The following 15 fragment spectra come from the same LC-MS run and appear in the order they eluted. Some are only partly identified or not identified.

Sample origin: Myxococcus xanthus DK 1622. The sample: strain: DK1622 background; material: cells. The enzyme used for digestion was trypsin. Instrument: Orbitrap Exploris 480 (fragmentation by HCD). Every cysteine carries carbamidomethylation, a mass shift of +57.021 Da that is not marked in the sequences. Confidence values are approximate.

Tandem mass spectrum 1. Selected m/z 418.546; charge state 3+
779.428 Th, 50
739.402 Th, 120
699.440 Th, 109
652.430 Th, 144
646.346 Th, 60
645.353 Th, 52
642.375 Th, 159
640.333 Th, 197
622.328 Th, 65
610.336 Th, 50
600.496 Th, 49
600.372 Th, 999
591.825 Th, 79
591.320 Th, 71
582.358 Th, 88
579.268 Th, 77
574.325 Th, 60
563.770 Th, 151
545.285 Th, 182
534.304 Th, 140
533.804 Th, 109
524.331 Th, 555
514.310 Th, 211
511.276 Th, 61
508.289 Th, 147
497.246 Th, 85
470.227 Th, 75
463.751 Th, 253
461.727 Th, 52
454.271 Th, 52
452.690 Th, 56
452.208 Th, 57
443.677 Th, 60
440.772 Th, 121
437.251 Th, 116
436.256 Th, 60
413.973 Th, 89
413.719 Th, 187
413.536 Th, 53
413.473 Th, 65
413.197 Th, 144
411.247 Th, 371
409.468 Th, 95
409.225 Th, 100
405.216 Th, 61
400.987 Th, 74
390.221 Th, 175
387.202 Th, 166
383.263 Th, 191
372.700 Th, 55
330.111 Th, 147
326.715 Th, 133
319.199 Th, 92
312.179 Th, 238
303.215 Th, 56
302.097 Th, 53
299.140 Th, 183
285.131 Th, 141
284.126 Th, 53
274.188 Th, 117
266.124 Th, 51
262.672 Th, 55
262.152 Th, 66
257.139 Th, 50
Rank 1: YYFHQPNKR selected as M+1
Confidence in the match: high, 99%
Also possible: none in contention
Assignments: y2 at 303.22, y4 at 514.31, y5 at 642.38, y6 at 779.43, y6++ at 390.22, y7++ at 463.75, y8++ at 545.29, a2 at 299.14

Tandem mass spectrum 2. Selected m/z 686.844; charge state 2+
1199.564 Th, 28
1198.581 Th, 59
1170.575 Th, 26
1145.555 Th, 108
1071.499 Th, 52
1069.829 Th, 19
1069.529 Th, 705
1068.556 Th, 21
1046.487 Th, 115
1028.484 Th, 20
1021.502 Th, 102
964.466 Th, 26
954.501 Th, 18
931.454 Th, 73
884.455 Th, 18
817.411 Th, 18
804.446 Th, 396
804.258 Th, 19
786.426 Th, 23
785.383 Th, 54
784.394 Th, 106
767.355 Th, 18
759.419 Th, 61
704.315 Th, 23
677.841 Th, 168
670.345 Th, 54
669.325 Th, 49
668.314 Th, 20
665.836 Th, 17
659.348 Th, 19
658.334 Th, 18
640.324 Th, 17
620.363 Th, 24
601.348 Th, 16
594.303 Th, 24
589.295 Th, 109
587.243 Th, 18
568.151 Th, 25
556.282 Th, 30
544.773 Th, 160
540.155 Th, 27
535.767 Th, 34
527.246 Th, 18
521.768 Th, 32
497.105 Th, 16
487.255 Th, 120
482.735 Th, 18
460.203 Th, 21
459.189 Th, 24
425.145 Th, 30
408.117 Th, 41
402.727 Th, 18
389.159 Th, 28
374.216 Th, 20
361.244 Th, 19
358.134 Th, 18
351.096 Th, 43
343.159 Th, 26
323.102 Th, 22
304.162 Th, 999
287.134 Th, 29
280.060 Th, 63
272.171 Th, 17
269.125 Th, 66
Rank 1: GQVN(deam)RIDVADER
Confidence in the match: high, 99%
Also possible: none in contention
Assignments: y2 at 304.16, y5 at 589.30, y6 at 704.32, y7 at 817.41, y8++ at 487.26, y9++ at 544.77, y10++ at 594.30, y11++ at 658.33, b5 at 556.28, b7 at 784.39, b9 at 954.50, b10 at 1069.53, b11 at 1198.58, y2-NH3 at 287.13, y9-NH3 at 1071.50, y9-H2O++ at 535.77, y10-NH3 at 1170.58, b7-NH3 at 767.36, precursor-H2O++ at 677.84, int. QVN(deam) at 343.16

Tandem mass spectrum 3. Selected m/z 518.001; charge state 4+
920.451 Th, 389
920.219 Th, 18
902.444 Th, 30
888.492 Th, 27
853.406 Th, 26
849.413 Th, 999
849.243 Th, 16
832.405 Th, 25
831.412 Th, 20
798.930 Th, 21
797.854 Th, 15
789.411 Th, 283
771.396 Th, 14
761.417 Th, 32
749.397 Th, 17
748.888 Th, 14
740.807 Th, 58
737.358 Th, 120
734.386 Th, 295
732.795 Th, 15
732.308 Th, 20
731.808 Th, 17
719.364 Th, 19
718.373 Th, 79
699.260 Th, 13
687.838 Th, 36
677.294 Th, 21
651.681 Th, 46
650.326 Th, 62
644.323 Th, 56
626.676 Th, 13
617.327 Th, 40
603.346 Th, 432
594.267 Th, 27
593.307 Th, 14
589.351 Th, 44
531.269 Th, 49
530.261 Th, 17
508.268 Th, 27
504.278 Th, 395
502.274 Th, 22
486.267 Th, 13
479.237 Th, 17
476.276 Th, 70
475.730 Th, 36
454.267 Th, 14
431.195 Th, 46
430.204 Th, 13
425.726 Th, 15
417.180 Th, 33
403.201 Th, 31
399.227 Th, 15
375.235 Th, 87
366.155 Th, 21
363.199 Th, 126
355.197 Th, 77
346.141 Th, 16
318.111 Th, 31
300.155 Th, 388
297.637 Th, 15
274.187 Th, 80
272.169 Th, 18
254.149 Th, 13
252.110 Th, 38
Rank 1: NHNLDTSPEHYGDIISTR
Confidence in the match: fairly high, 90%
Also possible: none in contention
Peptide ends: one end was not made by the enzyme
Assignments: y3 at 363.20, y4 at 476.28, y7 at 761.42, y9++ at 531.27, y11++ at 644.32, y12++ at 687.84, b2 at 252.11, b3 at 366.16, b4 at 479.24, b5 at 594.27, b5++ at 297.64, b13++ at 740.81, b6-H2O at 677.29, b8-H2O++ at 431.20, b13-H2O++ at 731.81, b13-NH3++ at 732.31

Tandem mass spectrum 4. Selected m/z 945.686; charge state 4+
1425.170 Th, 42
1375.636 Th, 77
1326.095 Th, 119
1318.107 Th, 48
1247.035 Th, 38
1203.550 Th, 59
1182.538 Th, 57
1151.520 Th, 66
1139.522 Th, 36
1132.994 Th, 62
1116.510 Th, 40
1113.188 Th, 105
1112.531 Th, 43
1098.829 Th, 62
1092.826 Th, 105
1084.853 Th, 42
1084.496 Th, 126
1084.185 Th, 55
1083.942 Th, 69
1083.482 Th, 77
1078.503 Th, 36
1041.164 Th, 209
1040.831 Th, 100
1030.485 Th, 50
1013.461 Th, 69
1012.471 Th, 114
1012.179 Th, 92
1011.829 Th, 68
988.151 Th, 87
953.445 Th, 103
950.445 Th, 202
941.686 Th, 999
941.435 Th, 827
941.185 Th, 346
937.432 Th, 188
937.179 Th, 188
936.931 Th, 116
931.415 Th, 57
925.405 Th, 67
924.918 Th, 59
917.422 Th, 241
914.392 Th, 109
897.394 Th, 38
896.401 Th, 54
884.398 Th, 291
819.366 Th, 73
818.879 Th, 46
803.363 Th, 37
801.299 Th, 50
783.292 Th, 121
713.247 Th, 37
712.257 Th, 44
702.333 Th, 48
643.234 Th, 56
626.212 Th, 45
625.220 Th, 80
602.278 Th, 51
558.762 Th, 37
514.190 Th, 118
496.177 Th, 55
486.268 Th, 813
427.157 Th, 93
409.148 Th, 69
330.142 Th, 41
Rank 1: QGGSNSESAIVVGTSEGNRTPN(deam)GGFTASYGGHTDPGNAK
Confidence in the match: medium, 75%
Also possible: none in contention
Assignments: y5 at 486.27, y7 at 702.33, y10 at 953.45, y11 at 1116.51, y11++ at 558.76, y12 at 1203.55, y12++ at 602.28, y14 at 1375.64, y17++ at 818.88, y19++ at 924.92, y27++ at 1326.10, y27+++ at 884.40, y28+++ at 917.42, y29++ at 1425.17, y29+++ at 950.45, y30+++ at 988.15, y31+++ at 1011.83, y32+++ at 1040.83, b4 at 330.14, b10 at 931.42, b11 at 1030.49, b34+++ at 1098.83, b5-NH3 at 427.16, b6-NH3 at 514.19, b7-NH3 at 643.23, b9-NH3 at 801.30, b10-NH3 at 914.39, b11-H2O at 1012.47, b11-NH3 at 1013.46, b12-NH3 at 1112.53, precursor-H2O++++ at 941.19, precursor-NH3++++ at 941.44, precursor-NH3++++ iso1 at 941.69, y32+++ iso1 at 1041.16

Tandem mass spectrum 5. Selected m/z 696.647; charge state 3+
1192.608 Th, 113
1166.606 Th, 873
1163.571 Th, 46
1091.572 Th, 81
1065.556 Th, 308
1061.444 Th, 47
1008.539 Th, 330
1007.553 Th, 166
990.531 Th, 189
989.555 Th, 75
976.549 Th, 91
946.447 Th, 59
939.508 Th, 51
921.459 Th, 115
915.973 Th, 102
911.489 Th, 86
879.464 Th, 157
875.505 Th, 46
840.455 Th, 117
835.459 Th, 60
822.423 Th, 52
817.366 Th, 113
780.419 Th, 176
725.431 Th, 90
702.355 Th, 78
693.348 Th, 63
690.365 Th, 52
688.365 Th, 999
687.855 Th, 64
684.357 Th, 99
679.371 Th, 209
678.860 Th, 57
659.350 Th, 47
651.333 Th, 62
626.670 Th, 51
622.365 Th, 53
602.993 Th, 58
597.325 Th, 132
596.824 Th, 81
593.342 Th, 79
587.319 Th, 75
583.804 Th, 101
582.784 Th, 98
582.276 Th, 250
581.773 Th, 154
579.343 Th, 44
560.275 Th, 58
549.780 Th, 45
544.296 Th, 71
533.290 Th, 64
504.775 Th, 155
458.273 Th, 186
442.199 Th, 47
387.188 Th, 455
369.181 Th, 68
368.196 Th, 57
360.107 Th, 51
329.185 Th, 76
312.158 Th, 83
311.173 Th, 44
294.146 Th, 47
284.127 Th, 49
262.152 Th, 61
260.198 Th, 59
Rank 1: QVVVEEVDEDEDDEPVSR
Confidence in the match: fairly high, 90%
Also possible: none in contention
Peptide ends: one end was not made by the enzyme
Assignments: y2 at 262.15, y4 at 458.27, y5 at 587.32, y6 at 702.36, y7 at 817.37, y9 at 1061.44, b6 at 684.36

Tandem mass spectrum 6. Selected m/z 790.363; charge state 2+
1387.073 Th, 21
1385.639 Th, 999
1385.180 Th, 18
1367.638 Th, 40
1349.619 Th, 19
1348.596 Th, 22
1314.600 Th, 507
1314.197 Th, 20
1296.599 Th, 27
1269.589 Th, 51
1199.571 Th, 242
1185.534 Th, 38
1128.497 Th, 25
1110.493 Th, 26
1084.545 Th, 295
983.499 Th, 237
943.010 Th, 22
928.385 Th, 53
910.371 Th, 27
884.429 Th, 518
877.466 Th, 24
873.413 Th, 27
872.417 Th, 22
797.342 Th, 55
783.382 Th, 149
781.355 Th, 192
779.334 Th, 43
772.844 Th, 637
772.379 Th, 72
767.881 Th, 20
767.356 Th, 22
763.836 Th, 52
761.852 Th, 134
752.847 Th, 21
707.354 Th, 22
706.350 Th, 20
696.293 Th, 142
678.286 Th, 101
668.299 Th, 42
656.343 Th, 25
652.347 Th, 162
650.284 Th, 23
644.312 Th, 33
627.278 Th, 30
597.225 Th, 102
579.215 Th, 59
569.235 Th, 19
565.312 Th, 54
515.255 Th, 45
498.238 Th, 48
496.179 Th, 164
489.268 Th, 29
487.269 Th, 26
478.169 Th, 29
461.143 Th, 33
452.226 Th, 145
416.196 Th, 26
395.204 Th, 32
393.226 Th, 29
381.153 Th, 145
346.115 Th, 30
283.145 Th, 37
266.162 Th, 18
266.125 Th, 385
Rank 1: GHADDTVTMSLGYGR
Confidence in the match: high, 99%
Also possible: none in contention
Peptide ends: one end was not made by the enzyme
Assignments: y3 at 395.20, y4 at 452.23, y5 at 565.31, y6 at 652.35, y7 at 783.38, y8 at 884.43, y9 at 983.50, y10 at 1084.55, y11 at 1199.57, y12 at 1314.60, y13 at 1385.64, y14++ at 761.85, b3 at 266.13, b4 at 381.15, b5 at 496.18, b6 at 597.23, b7 at 696.29, b8 at 797.34, b9 at 928.39, b11 at 1128.50, b13 at 1348.60, y12-H2O at 1296.60, y13-H2O at 1367.64, y14-H2O++ at 752.85, b5-H2O at 478.17, b6-H2O at 579.22, b7-H2O at 678.29, b8-H2O at 779.33, b9-H2O at 910.37, b11-H2O at 1110.49, a6 at 569.24, a7 at 668.30, precursor-H2O++ at 781.36

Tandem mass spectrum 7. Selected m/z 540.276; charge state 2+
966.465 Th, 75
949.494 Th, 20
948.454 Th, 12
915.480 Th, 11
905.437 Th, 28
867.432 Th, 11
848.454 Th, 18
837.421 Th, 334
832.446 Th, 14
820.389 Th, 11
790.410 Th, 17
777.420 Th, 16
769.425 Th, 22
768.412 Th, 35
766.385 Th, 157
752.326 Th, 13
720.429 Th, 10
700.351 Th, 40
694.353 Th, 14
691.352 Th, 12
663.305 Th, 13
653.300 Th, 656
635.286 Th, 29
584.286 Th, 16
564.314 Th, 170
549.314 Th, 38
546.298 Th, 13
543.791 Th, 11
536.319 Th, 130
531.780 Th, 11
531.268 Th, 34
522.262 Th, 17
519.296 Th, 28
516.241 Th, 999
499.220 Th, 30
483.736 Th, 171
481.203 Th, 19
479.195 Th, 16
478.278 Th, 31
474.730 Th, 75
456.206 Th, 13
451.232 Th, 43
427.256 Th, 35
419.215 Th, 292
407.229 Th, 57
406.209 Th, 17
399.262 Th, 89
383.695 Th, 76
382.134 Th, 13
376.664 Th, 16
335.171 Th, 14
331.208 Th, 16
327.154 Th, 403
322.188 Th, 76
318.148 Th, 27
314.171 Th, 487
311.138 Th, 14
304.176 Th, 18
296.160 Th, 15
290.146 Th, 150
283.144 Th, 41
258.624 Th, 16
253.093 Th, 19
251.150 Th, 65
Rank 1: LEAIHPEDR
Confidence in the match: high, 99%
Also possible: none in contention
Peptide ends: one end was not made by the enzyme
Assignments: y2 at 290.15, y4 at 516.24, y4++ at 258.62, y5 at 653.30, y5++ at 327.15, y6 at 766.39, y6++ at 383.70, y7 at 837.42, y7++ at 419.22, y8 at 966.47, y8++ at 483.74, b3 at 314.17, b4 at 427.26, b5 at 564.31, b7 at 790.41, b8 at 905.44, y4-NH3 at 499.22, y5-H2O at 635.29, y5-H2O++ at 318.15, y7-NH3 at 820.39, y8-H2O at 948.45, y8-H2O++ at 474.73, b3-H2O at 296.16, b5-H2O at 546.30, a4 at 399.26, a5 at 536.32, precursor-H2O++ at 531.27, int. IH at 251.15, int. AIH at 322.19, int. EAIH at 451.23

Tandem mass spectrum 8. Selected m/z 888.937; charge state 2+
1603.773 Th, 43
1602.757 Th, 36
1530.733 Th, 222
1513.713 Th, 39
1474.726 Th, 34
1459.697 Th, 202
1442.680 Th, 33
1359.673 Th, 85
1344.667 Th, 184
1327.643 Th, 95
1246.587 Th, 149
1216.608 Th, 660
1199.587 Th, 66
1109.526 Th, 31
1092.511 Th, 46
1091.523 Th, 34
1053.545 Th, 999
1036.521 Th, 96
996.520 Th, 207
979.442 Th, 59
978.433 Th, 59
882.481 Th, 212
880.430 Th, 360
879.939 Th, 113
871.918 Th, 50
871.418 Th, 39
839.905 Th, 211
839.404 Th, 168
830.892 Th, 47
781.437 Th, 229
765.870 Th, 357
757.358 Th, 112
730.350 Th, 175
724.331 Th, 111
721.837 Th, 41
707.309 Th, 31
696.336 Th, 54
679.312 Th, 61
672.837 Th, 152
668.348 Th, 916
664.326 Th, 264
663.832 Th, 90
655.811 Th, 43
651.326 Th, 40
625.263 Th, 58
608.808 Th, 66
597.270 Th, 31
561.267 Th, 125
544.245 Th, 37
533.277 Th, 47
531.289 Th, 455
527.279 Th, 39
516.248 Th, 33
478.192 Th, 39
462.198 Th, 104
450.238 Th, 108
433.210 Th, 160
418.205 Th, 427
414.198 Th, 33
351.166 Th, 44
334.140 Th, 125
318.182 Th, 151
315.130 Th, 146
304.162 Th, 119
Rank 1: VFADQYGNTIHLNER
Confidence in the match: high, 99%
Also possible: none in contention
Peptide ends: one end was not made by the enzyme
Assignments: y2 at 304.16, y3 at 418.21, y4 at 531.29, y5 at 668.35, y6 at 781.44, y7 at 882.48, y8 at 996.52, y9 at 1053.55, y9++ at 527.28, y10 at 1216.61, y10++ at 608.81, y11 at 1344.67, y11++ at 672.84, y12 at 1459.70, y12++ at 730.35, y13 at 1530.73, y13++ at 765.87, y14++ at 839.40, b3 at 318.18, b4 at 433.21, b5 at 561.27, b6 at 724.33, b10 at 1109.53, b11 at 1246.59, b12 at 1359.67, b14 at 1602.76, y5-NH3 at 651.33, y9-NH3 at 1036.52, y10-NH3 at 1199.59, y11-NH3 at 1327.64, y11-H2O++ at 663.83, y11-NH3++ at 664.33, y12-NH3 at 1442.68, y12-NH3++ at 721.84, y13-NH3 at 1513.71, y13-NH3++ at 757.36, y14-NH3++ at 830.89, b5-NH3 at 544.25, b6-NH3 at 707.31, b9-H2O at 978.43, b10-H2O at 1091.52, b10-NH3 at 1092.51, a6 at 696.34, precursor-H2O++ at 879.94, precursor-NH3++ at 880.43, int. ADQ at 315.13, int. FAD at 334.14, int. FADQ at 462.20, int. ADQY at 478.19, y14++ iso1 at 839.91, b9-H2O iso1 at 979.44, b14 iso1 at 1603.77

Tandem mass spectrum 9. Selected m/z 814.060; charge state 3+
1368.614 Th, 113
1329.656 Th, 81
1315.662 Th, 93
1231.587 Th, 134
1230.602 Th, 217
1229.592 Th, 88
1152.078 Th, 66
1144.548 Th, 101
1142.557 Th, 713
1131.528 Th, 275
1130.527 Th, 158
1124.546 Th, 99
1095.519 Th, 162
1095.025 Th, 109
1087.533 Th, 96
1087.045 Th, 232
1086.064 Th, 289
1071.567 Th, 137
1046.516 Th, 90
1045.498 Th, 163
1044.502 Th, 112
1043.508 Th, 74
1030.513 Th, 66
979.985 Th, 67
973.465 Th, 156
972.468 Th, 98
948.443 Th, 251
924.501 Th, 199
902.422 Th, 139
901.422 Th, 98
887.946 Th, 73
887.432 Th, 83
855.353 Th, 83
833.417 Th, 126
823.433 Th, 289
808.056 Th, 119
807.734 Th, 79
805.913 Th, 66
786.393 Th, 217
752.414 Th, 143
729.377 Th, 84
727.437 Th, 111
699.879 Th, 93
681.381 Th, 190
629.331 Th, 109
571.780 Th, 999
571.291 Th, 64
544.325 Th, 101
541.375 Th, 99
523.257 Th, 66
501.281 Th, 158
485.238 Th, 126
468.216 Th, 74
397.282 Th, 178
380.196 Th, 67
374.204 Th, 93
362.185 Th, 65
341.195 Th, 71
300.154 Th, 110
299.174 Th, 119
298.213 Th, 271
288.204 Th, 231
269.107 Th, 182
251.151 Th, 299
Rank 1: HLETWGVTEDEAFTAAHANLAR selected as M+1
Confidence in the match: fairly high, 90%
Also possible: none in contention
Assignments: y5 at 544.33, y6 at 681.38, y6++ at 341.20, y7 at 752.41, y9 at 924.50, y10 at 1071.57, y18++ at 979.99, y19++ at 1030.51, y20++ at 1095.03, b2 at 251.15, b3 at 380.20, b12 at 1368.61, b17++ at 948.44, y21-H2O++ at 1142.56, b3-H2O at 362.19, b21-NH3++ at 1124.55, precursor-H2O+++ at 807.73, precursor-NH3+++ at 808.06, int. ANL at 299.17, y20++ iso1 at 1095.52

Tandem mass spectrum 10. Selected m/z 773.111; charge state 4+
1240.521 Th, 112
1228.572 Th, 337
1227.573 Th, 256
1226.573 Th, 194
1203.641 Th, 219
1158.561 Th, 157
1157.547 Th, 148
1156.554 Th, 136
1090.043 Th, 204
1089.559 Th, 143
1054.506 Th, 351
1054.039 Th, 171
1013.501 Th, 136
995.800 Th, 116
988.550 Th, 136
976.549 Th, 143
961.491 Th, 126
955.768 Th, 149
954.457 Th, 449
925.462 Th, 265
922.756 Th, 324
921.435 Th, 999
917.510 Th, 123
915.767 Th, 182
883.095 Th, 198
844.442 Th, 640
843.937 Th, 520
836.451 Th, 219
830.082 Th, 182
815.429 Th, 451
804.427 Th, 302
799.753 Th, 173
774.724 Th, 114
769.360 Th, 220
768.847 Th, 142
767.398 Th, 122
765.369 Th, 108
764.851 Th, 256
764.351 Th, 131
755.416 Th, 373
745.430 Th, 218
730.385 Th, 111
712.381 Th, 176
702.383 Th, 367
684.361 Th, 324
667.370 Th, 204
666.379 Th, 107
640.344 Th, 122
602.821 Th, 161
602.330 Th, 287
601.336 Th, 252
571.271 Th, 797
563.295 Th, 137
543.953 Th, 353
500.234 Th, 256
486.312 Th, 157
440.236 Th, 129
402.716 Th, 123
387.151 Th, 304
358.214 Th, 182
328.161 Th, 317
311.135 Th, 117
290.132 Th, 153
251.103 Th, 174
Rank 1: NNVN(deam)CTAHAGEAYGPESISQAIHNLGAHR
Confidence in the match: very low, 30%
Also possible: NN(deam)VNCTAHAGEAYGPESISQAIHNLGAHR [very low, 10%]
The doubt is over which residue is modified.
Assignments (first sequence): y4 at 440.24, y6 at 667.37, y7 at 804.43, y7++ at 402.72, y8 at 917.51, y9 at 988.55, y11 at 1203.64, y11++ at 602.33, y13++ at 702.38, y15++ at 815.43, y15+++ at 543.95, y16++ at 843.94, y17++ at 925.46, y20++ at 1054.04, y21++ at 1089.56, y25+++ at 883.10, y26+++ at 921.44, y27+++ at 954.46, b3 at 328.16, b12 at 1240.52, b3-NH3 at 311.14, precursor-NH3++++ at 768.85, y16++ iso1 at 844.44

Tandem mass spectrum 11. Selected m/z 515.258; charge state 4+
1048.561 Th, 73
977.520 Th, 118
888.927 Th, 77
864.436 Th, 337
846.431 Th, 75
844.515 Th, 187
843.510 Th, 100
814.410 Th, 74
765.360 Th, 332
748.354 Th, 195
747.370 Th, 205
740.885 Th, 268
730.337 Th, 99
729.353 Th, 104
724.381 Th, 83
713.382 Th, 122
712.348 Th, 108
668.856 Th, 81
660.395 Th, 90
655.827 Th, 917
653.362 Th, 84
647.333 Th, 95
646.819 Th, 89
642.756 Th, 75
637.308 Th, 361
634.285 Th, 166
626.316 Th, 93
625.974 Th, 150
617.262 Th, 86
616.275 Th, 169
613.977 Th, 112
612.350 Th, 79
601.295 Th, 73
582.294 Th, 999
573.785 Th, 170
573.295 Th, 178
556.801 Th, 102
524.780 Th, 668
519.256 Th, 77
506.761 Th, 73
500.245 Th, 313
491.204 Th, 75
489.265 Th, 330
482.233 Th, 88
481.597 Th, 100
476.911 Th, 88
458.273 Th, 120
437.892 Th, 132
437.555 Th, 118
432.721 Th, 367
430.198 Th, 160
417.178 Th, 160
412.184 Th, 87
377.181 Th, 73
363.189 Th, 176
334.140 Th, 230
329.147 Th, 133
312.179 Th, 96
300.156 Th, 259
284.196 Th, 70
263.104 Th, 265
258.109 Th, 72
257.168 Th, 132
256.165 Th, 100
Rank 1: AEQTFGLFDALVQHHTDK selected as M+1
Confidence in the match: high, 99%
Also possible: none in contention
Assignments: y3 at 363.19, y4 at 500.25, y5 at 637.31, y6 at 765.36, y7 at 864.44, y7++ at 432.72, y8 at 977.52, y8++ at 489.27, y9 at 1048.56, y9++ at 524.78, y10++ at 582.29, y11++ at 655.83, y11+++ at 437.56, y13++ at 740.89, y14++ at 814.41, b3 at 329.15, b4 at 430.20, b6 at 634.29, b7 at 747.37, y4-H2O at 482.23, y7-H2O at 846.43, y10-H2O++ at 573.30, y10-NH3++ at 573.79, y11-H2O++ at 646.82, b4-H2O at 412.18, b6-H2O at 616.28, b6-NH3 at 617.26, b7-H2O at 729.35, b7-NH3 at 730.34, int. EQ at 258.11, int. FD at 263.10, int. ALV at 284.20, int. DAL at 300.16, int. FDA at 334.14, int. QTF at 377.18, int. HHTD at 491.20, y11+++ iso1 at 437.89

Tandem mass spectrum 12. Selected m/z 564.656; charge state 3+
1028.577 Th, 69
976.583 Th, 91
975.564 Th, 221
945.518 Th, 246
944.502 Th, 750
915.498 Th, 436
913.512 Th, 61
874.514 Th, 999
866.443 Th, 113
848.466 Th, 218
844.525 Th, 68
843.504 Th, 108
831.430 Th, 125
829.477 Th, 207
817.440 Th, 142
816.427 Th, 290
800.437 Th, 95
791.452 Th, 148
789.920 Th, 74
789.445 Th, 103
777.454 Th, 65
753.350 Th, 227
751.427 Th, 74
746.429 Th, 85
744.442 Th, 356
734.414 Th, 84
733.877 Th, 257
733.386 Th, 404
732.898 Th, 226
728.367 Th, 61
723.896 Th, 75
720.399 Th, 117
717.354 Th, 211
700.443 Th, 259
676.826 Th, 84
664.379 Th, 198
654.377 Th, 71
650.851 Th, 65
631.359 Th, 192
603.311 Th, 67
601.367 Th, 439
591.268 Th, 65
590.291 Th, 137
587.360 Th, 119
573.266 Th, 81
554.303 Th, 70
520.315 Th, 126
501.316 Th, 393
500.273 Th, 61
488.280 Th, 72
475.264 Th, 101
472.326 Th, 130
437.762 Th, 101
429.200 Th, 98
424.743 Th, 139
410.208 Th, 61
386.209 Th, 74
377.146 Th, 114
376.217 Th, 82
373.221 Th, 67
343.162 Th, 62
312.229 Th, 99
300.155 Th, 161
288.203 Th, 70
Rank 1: ILFDNLTPLYPTRK selected as M+1
Confidence in the match: high, 99%
Also possible: none in contention
Assignments: y4 at 501.32, y5 at 664.38, y6 at 777.45, y7 at 874.51, y7++ at 437.76, y8 at 975.56, y8++ at 488.28, y12++ at 732.90, y13++ at 789.45, b5 at 603.31, b7 at 817.44, y11-NH3++ at 650.85, y12-H2O++ at 723.90, int. DNL at 343.16, int. FDN at 377.15

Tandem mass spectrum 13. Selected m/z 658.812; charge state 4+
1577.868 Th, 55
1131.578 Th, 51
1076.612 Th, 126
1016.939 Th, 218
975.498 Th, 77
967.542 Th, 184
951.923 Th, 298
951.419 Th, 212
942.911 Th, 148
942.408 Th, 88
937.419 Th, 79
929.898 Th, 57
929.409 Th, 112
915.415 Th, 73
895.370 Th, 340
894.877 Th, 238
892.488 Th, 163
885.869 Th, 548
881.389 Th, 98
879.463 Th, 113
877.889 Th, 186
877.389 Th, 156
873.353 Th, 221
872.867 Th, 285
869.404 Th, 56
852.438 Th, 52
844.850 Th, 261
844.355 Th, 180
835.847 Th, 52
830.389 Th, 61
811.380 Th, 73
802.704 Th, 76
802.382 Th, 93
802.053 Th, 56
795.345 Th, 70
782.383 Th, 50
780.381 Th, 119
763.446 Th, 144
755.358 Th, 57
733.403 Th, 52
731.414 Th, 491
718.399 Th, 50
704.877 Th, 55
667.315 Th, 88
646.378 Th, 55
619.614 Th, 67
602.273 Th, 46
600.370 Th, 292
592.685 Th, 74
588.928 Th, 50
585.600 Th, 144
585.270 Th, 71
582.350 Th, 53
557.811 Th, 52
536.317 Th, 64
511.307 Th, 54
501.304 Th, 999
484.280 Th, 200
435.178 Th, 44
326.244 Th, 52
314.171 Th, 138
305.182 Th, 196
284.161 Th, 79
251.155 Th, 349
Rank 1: DLATHELVPEEWGGDTIMVPVSAK, carrying a calcium ion in place of two protons (+37.947 Da) at an undetermined site
Confidence in the match: low, 40%
Also possible: none in contention
Assignments: y3 at 305.18, y5 at 501.30, y5++ at 251.16, y6 at 600.37, y7 at 731.41, y16++ at 877.39, y22+++ at 802.05, b6 at 667.32, b7 at 780.38, b8 at 879.46, b15++ at 844.36, b16++ at 894.88, b17++ at 951.42, b18++ at 1016.94, y5-NH3 at 484.28, b16-H2O++ at 885.87, b17-H2O++ at 942.41, int. PVS at 284.16, y22+++ iso1 at 802.38, b15++ iso1 at 844.85, y16++ iso1 at 877.89, b17-H2O++ iso1 at 942.91, b17++ iso1 at 951.92

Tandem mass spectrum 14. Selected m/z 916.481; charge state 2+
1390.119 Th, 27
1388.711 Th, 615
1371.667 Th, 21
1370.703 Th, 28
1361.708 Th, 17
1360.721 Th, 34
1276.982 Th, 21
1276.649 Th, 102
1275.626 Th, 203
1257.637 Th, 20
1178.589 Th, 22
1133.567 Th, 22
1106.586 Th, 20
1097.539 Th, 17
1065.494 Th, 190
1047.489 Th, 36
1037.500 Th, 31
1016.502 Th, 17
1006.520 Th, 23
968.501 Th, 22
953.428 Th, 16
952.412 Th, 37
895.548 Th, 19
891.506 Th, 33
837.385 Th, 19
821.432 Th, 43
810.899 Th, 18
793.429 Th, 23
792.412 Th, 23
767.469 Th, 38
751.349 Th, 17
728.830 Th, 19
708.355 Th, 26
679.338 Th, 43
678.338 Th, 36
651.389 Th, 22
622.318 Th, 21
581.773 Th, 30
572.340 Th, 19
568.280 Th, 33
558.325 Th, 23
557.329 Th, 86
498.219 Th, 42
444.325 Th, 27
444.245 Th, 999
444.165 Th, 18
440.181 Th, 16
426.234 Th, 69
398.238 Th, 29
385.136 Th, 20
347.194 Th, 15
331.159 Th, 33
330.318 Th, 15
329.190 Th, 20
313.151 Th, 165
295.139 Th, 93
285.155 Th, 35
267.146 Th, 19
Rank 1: KYEFPGDDIPIIPGSAL
Confidence in the match: high, 99%
Also possible: none in contention
Peptide ends: one end was not made by the enzyme
Assignments: y4 at 347.19, y5 at 444.25, y6 at 557.33, y8 at 767.47, b4 at 568.28, b7 at 837.39, b8 at 952.41, b9 at 1065.49, b10++ at 581.77, b11 at 1275.63, b12 at 1388.71, y5-H2O at 426.23, b9-H2O at 1047.49, b11-H2O at 1257.64, b12-H2O at 1370.70, b12-NH3 at 1371.67, a9 at 1037.50, a12 at 1360.72, int. PGSA at 313.15, int. PGDD at 385.14, int. YEF at 440.18, int. PGDDI at 498.22

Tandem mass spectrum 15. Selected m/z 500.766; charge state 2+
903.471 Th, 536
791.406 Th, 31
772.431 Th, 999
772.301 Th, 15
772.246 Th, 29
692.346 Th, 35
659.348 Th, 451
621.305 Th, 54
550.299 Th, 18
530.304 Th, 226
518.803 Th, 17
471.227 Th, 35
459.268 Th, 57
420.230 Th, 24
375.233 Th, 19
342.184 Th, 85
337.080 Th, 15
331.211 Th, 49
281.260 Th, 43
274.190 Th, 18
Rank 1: PMLEAQGVR
Confidence in the match: high, 99%
Also possible: none in contention
Peptide ends: one end was not made by the enzyme
Assignments: y2 at 274.19, y3 at 331.21, y4 at 459.27, y5 at 530.30, y6 at 659.35, y7 at 772.43, y8 at 903.47, b3 at 342.18, b4 at 471.23